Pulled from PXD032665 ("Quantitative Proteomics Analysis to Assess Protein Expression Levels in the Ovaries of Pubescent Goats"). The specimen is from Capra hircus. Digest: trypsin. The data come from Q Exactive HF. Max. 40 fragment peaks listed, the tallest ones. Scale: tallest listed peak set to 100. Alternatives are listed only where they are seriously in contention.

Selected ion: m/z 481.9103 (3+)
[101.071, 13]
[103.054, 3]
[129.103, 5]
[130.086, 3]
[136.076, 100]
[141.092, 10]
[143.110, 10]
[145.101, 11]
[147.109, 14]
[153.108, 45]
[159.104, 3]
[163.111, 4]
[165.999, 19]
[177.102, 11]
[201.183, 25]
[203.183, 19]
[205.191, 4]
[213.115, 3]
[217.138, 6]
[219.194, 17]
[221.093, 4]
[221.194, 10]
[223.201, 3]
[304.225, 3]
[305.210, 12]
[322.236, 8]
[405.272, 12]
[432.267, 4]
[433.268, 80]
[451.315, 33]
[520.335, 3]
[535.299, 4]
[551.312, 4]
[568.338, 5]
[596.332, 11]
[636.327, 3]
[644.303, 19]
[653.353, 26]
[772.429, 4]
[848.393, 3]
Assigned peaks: y5 (644.303); y7 +GF (848.393); b1 +(+304.21)-Q (433.268); b2 +Y (596.332); b3 +G (653.353); b3-NH3 (636.327); a1 (405.272); a2 (568.338); Q immonium (101.071); Y immonium (136.076); cleaved tag (305.210)
Top hit: (+304.21)-QYGFAWPDR, favoured, 75%
Observed mass: 1442.709 Da